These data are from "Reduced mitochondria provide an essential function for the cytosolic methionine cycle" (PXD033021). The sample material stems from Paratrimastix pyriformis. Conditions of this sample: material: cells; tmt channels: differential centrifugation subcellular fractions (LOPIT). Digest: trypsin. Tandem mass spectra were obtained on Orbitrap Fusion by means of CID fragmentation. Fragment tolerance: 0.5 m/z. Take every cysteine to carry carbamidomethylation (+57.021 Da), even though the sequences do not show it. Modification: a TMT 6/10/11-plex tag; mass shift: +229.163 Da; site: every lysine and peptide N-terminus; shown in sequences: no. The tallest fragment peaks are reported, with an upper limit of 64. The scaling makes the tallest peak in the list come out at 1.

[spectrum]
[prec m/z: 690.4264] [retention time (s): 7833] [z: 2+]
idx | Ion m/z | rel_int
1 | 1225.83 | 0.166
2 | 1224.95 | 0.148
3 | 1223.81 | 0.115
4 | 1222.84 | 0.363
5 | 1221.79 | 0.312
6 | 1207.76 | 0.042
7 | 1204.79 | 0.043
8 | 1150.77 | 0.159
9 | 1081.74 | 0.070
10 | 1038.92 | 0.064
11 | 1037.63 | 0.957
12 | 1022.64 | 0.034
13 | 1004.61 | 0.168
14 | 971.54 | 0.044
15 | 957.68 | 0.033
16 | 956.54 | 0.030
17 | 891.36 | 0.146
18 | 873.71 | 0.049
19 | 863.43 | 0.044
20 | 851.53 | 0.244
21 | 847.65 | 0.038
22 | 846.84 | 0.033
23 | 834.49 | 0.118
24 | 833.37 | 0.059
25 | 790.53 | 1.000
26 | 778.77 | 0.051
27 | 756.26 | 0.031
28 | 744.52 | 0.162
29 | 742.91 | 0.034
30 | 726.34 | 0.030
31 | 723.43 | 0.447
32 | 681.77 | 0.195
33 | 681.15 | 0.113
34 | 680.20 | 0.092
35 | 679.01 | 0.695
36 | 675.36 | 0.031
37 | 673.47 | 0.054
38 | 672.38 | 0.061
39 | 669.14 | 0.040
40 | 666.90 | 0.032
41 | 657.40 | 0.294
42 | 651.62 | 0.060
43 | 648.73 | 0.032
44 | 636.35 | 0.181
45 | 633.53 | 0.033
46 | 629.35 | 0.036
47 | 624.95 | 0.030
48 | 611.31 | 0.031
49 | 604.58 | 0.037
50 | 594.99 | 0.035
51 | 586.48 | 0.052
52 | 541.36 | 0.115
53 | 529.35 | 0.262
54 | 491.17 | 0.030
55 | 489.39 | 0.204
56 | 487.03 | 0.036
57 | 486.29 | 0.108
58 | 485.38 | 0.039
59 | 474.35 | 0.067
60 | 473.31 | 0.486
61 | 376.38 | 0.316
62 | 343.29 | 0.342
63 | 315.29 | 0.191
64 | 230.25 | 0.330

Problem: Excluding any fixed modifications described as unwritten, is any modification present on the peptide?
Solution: No, none.

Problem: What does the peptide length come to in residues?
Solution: Residues: 7.

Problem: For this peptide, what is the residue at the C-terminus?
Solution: K = lysine.

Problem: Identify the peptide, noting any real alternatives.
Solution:
1) IWQSFLK, firm, 99%

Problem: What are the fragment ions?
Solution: y1 = 376.38, y2 = 489.39, y3 = 636.35, y4 = 723.43, y5 = 851.53, y6 = 1037.63, b1 = 343.29, b2 = 529.35, b3 = 657.40, b4 = 744.52, b6 = 1004.61, y5-NH3 = 834.49, b4-H2O = 726.34, a1 = 315.29, a3 = 629.35, precursor-H2O(2+) = 681.77

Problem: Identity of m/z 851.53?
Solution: That's y5 at m/z 851.53, in other words the last 5 residues (QSFLK), charge 1+.

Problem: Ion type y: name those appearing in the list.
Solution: y1, y2, y3, y4, y5 and y6.